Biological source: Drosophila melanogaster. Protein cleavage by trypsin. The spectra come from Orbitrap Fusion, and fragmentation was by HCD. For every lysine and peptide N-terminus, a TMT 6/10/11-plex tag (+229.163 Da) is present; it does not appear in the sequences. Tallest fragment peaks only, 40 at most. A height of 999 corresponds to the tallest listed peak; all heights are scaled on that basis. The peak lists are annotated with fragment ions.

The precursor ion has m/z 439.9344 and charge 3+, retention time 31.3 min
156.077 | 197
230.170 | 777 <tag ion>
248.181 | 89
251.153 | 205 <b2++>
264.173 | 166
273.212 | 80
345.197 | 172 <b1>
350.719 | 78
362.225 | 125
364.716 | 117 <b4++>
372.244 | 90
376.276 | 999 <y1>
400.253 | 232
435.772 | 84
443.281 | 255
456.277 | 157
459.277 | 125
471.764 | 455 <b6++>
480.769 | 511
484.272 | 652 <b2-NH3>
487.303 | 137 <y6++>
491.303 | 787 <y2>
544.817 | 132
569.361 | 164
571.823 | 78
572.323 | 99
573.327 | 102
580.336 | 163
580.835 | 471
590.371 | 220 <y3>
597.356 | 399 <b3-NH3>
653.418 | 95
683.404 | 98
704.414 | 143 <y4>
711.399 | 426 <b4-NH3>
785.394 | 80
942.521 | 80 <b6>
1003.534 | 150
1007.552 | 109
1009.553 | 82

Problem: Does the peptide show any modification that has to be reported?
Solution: No, nothing to report.

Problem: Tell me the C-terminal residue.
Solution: Lysine (K)

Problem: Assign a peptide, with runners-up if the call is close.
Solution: DRLNVDK (firm)

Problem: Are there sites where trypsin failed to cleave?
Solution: Count: 1. Location: after R2.

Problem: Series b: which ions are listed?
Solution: b1, b2, b4 and b6.